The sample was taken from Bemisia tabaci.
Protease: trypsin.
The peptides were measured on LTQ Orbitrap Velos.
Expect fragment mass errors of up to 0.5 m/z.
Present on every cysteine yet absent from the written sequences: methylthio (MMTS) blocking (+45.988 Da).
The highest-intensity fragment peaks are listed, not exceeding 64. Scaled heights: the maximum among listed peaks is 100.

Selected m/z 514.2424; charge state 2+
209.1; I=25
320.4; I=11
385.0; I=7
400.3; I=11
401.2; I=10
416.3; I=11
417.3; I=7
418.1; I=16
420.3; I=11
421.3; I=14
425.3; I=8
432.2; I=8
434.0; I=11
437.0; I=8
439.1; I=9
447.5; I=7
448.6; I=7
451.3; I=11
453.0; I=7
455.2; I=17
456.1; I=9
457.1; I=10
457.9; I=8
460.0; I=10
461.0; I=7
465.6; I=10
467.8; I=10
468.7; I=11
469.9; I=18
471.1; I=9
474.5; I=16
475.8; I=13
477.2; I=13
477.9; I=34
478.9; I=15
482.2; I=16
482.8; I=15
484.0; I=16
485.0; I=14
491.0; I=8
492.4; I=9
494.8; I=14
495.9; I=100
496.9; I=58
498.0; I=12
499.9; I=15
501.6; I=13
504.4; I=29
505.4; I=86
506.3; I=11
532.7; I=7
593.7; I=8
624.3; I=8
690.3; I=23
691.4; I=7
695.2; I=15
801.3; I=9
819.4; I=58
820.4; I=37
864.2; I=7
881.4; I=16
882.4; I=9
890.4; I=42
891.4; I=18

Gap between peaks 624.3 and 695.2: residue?
Spacing 70.9 -> alanine (A), residue mass 71.0.

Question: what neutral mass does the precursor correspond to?
1026.470 Da, obtained as 2 × (m/z − 1.00728).

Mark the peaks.
690.3 y7; 819.4 y8 +E; 890.4 y9 +A; 209.1 b2 +HA; 439.1 b4 +ET; 624.3 b6 +NA; 695.2 b7 +A; 881.4 b9 +GE; 801.3 y8-H2O; 864.2 b9-NH3; 505.4 prec-H2O^2; 691.4 y7+i; 820.4 y8+i; 882.4 b9+i; 891.4 y9+i

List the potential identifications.
HAETNAAGEK, probability 99%